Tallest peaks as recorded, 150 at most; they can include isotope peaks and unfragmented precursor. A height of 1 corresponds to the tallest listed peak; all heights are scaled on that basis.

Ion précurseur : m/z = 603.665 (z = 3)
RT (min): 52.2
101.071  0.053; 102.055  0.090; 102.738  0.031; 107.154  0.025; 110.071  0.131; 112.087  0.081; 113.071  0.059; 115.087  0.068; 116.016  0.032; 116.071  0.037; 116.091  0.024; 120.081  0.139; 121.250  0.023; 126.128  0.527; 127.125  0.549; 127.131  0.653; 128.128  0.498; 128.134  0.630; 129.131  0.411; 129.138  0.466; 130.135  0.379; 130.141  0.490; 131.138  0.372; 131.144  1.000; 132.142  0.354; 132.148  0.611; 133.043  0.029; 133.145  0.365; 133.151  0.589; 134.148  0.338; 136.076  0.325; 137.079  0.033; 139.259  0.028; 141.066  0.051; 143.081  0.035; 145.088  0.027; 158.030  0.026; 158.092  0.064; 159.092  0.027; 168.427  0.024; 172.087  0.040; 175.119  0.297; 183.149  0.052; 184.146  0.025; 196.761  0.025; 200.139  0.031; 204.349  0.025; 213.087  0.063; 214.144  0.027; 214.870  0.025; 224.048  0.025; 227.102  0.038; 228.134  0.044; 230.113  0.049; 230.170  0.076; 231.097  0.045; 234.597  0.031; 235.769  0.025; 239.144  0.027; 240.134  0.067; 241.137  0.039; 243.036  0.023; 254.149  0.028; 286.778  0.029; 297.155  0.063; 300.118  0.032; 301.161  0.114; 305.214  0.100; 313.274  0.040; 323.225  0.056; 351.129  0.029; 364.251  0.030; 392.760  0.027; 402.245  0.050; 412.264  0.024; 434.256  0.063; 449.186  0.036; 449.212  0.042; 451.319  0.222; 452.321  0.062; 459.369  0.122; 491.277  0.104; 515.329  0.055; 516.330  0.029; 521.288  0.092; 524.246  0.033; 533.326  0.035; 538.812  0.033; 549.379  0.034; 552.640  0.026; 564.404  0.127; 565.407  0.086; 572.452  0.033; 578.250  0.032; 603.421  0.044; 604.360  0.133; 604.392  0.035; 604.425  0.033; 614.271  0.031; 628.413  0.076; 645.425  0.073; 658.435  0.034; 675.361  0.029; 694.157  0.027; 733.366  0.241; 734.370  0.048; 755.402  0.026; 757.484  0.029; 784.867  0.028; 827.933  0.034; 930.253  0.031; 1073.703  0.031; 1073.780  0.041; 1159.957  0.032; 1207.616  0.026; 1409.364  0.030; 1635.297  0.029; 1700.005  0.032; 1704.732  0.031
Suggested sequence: [+304.2071]-ESPDYERIINLR (prob. 0.99)
Elemental formula: C73[13C]7H130N20[15N]2O25
Monoisotopic mass: 1807.9753 Da
Explained intensity: 72%
Protein: Aldehyde dehydrogenase family 3 member A2 (ALDH3A2, P51648)
Position in protein: 275-286
Neutral mass: 1807.973 Da
Order taken from the database: P3-D4, Y5-E6, N10-L11
Ions assigned: 131.14 (reporter), 127.13 (reporter), 128.13 (reporter), 132.15 (reporter), 133.15 (reporter), 127.13 (reporter), 126.13 (reporter), 128.13 (reporter), 130.14 (reporter), 129.14 (reporter), 129.13 (reporter), 130.14 (reporter), 131.14 (reporter), 133.15 (reporter), 132.14 (reporter), 134.15 (reporter), 136.08 (immonium Y), 175.12 (y1), 733.37 (b4), 305.21 (cleaved tag), 521.29 (b2), 102.06 (immonium E), 112.09 (immonium R-NH3), 628.41 (y5), 158.09 (y1-NH3), 434.26 (b1), 515.33 (y4), 402.25 (y3), 734.37 (b4 13C), 449.21 (int. YER), 137.08 (immonium Y 13C), 538.81 (y8²⁺), 300.12 (int. SPD), 516.33 (y4 13C), 392.76 (y6²⁺)

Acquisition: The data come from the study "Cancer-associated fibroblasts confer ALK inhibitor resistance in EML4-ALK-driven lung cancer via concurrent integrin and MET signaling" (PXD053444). The sample was obtained from Homo sapiens. The sample: run type: fraction series; extract: whole proteome (no phospho-enrichment); tmt channels: vehicle (DMSO) or ALK inhibitor (AL1), monoculture or coculture with fibroblasts, 4 replicates each; fraction: 11. Proteins were proteolysed with trypsin. Fragmentation: HCD; instrument: Q Exactive.